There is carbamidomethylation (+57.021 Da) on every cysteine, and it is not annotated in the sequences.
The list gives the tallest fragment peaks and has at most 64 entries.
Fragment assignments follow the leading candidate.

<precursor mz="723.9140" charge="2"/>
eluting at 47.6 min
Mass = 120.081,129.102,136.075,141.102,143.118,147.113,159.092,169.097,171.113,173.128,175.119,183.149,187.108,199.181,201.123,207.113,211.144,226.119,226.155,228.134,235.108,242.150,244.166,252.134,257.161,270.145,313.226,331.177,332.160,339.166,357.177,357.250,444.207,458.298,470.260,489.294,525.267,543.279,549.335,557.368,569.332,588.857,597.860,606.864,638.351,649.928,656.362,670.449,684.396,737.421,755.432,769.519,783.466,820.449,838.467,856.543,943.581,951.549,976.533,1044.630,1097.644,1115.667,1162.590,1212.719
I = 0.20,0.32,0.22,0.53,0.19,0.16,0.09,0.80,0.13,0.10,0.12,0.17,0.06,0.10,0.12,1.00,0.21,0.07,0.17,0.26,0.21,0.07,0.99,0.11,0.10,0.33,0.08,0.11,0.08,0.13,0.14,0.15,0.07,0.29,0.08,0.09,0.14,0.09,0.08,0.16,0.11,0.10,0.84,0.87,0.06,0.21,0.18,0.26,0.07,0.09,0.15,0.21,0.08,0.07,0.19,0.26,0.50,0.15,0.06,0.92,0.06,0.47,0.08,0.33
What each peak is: 147.11 (y1) | 244.17 (y2) | 357.25 (y3) | 458.30 (y4) | 557.37 (y5) | 670.45 (y6) | 769.52 (y7) | 856.54 (y8) | 943.58 (y9) | 1044.63 (y10) | 1115.67 (y11) | 1212.72 (y12) | 606.86 (y12 2+) | 235.11 (b2) | 332.16 (b3) | 129.10 (y1-H2O) | 226.16 (y2-H2O) | 549.34 (y11-H2O 2+) | 597.86 (y12-H2O 2+) | 207.11 (a2) | 141.10 (int. PA-CO) | 169.10 (int. PA) | 173.13 (int. VT-CO) | 183.15 (int. LP-CO) | 187.11 (int. SV) | 201.12 (int. VT) | 211.14 (int. LP) | 252.13 (int. PAT-H2O) | 270.15 (int. PAT) | 357.18 (int. PATS) | 444.21 (int. PATSS) | 543.28 (int. PATSSV) | 120.08 (immonium F)
Peptide: SFPATSSVLVTLPK
Confidence in the match: 99%
Other candidates: -
Molecular formula: C67H111N15O20; Monoisotopic mass: 1445.8130 Da; Error: +0.3 ppm; Share of listed intensity explained: 76%; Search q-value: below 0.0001; Protein match: MICAL-like protein 2 (Micall2, Q3TN34); Protein's organism: Mus musculus; Neutral mass: 1445.813 Da

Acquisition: The origin of the sample is Mus musculus. Conditions of this sample: material: keratinocytes; genotype: Cre-inducible TurboID-MAP3K1 transgenic. enzyme=trypsin. Setup: Orbitrap Eclipse, HCD.